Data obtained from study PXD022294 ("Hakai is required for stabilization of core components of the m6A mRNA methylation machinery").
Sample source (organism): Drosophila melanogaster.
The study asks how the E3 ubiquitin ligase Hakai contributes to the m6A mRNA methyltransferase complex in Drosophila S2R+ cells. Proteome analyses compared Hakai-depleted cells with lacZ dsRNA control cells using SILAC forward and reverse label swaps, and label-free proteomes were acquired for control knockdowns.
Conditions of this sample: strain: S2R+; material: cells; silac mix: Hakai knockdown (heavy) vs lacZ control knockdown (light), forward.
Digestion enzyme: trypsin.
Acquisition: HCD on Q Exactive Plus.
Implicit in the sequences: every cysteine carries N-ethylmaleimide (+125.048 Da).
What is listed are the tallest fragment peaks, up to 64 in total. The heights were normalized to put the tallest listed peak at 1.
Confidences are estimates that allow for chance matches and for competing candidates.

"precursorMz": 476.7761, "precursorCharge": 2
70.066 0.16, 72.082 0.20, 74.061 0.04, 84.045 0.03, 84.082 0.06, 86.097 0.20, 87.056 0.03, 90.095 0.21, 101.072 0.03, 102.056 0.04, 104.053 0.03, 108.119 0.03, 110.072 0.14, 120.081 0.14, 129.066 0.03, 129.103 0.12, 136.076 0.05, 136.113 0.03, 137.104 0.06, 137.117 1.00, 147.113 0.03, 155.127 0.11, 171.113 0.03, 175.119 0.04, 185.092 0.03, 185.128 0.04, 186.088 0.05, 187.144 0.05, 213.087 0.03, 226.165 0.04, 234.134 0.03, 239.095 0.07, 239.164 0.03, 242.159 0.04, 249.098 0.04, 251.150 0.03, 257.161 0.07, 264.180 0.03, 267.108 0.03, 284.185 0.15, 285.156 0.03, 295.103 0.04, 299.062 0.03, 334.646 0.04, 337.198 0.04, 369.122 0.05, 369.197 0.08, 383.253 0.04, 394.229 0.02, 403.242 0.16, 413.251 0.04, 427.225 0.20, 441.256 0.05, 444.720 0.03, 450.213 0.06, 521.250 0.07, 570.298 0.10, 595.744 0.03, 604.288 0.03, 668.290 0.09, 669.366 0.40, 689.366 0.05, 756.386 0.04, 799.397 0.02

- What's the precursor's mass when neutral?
  From (m/z − 1.00728) × 2 we get 951.538 Da.

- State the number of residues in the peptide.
  8 residues.

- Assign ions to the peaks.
  155.127 (y1+), 226.165 (y2+), 441.256 (y4+), 570.298 (y5+), 669.366 (y6+), 403.242 (y7++), 284.185 (b2+), 383.253 (b3+), 137.117 (y1-H2O+), 72.082 (immonium V), 74.061 (immonium T), 84.045 (immonium E-H2O), 87.056 (immonium N), 102.056 (immonium E), 120.081 (immonium F)

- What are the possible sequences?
  FK[+8.0142]VETNAK[+8.0142] (0.99)

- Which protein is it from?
  Precursor RNA processing 3, isoform A (Prp3, Q9VW52), residues 479 to 486.

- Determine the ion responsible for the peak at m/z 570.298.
  The signal at m/z 570.298 corresponds to y5+, namely the last 5 residues (ETNAK), charge 1+.

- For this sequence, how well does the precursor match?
  The m/z calculates to 476.7753, so the error is +1.7 ppm.

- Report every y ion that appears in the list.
  y1, y2, y4, y5, y6 and y7.